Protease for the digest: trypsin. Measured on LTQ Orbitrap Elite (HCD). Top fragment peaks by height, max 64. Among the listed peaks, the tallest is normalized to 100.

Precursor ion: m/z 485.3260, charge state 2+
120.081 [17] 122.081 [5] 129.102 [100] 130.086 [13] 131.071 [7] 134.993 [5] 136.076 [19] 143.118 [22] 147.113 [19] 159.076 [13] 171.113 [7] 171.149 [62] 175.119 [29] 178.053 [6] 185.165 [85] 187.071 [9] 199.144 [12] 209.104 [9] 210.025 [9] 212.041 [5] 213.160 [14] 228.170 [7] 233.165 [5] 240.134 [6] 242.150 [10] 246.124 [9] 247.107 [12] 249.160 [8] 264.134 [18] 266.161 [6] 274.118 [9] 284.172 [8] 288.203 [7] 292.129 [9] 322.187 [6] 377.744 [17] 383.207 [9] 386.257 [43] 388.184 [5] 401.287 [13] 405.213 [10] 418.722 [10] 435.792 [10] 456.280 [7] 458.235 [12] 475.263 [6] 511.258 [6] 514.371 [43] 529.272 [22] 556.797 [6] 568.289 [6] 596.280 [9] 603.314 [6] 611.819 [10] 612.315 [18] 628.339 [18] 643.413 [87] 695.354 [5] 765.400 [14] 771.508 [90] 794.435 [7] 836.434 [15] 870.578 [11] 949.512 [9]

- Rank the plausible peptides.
  VVKEILIR (99%)

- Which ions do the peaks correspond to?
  {"a2": 171.15, "y1": 175.12, "b2": 199.14, "y2": 288.20, "y6-NH3^2": 377.74, "y6^2": 386.26, "y3": 401.29, "y7^2": 435.79, "b4": 456.28, "y4": 514.37, "y5": 643.41, "y6": 771.51, "y7": 870.58}
Probable second peptide in the scan: VIQYLAHVASSHK [z=3] - y1 147.11, b2 213.16, y2 284.17, y4 458.24, y5 529.27, y6 628.34, y7 765.40, y8 836.43